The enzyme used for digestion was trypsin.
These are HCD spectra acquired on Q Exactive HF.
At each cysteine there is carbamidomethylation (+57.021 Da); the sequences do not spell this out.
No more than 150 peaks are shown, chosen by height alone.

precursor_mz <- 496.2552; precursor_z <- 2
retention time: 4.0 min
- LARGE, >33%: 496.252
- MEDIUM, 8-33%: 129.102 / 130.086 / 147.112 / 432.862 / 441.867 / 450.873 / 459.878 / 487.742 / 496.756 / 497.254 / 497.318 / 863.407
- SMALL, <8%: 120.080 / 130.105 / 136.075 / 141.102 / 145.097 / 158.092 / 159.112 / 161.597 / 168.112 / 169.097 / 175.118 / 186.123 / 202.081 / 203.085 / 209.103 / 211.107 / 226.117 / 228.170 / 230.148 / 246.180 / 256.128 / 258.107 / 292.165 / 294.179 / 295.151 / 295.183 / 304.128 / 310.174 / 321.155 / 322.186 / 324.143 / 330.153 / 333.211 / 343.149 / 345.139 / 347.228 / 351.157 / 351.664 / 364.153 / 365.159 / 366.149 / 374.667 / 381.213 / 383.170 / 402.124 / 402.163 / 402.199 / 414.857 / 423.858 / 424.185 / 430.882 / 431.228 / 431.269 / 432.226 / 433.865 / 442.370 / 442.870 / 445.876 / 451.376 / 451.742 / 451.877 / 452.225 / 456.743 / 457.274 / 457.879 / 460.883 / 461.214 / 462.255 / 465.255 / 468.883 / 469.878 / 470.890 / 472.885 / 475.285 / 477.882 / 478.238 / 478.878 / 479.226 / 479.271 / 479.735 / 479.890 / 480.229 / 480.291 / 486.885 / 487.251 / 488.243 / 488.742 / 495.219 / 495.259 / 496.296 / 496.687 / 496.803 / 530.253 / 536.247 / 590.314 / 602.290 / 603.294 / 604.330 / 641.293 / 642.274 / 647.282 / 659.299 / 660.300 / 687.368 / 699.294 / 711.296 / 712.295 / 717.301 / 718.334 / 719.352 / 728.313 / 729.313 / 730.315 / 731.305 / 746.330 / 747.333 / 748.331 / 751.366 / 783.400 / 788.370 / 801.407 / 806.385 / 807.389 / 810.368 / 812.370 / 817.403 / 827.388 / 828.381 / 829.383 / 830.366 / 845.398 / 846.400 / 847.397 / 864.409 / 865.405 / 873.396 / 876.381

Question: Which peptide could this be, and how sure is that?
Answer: {"KGSEQESVK": 0.99}

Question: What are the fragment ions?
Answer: 147.112 = y1+, 246.180 = y2+, 333.211 = y3+, 462.255 = y4+, 590.314 = y5+, 719.352 = y6+, 806.385 = y7+, 863.407 = y8+, 186.123 = b2+, 402.199 = b4+, 530.253 = b5+, 659.299 = b6+, 330.153 = b6++, 746.330 = b7+, 845.398 = b8+, 129.102 = y1-H2O+, 130.086 = y1-NH3+, 228.170 = y2-H2O+, 351.664 = y6-NH3++, 788.370 = y7-H2O+, 168.112 = b2-H2O+, 169.097 = b2-NH3+, 256.128 = b3-NH3+, 641.293 = b6-H2O+, 642.274 = b6-NH3+, 728.313 = b7-H2O+, 365.159 = b7-NH3++, 827.388 = b8-H2O+, 718.334 = a7+, 817.403 = a8+, 487.251 = precursor-H2O++, 487.742 = precursor-NH3++, 496.252 = precursor++, 345.139 = int(SEQ), 402.163 = int(GSEQ), 130.105 = y1-H2O+ M+1, 488.243 = precursor-NH3++ M+1, 488.742 = precursor-NH3++ M+2, 496.756 = precursor++ M+1, 497.254 = precursor++ M+2, 660.300 = b6+ M+1, 729.313 = b7-H2O+ M+1, 747.333 = b7+ M+1, 807.389 = y7+ M+1, 846.400 = b8+ M+1, 864.409 = y8+ M+1
Apparently also in the isolation window: KNM(ox)EQTVK (2+, m/z 497.25): 347.228 = y3+, 475.285 = y4+, 604.330 = y5+, 647.282 = b5+, 748.331 = b6+, 751.366 = y6+, 847.397 = b7+, 865.405 = y7+